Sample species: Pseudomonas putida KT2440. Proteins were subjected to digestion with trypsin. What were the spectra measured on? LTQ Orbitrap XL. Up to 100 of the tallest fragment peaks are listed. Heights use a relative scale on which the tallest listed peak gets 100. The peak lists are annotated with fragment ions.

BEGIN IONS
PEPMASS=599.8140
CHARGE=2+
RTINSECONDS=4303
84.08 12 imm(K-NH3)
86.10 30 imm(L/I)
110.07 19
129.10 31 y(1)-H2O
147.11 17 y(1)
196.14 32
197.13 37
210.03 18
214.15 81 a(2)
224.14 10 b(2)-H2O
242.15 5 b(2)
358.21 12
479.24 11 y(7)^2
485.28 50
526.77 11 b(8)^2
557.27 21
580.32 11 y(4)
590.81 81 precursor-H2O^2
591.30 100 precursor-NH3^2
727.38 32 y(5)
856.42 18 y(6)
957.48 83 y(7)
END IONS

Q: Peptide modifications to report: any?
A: No modifications to list.

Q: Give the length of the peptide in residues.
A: A total of 9 residues.

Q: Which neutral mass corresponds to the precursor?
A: 1197.613 Da. Working: subtract the proton mass 1.00728 from the m/z, then multiply by 2.

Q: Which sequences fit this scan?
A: QITEFNYRK (prob. 0.99)

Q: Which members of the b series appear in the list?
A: b2 and b8.

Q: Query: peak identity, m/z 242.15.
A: That peak, m/z 242.15, is b(2): the first 2 residues (QI), charge 1+.

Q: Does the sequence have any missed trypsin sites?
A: 1; cleavage was missed after R8.

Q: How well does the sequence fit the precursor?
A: Theoretical m/z = 599.8144, thus error = -0.6 ppm.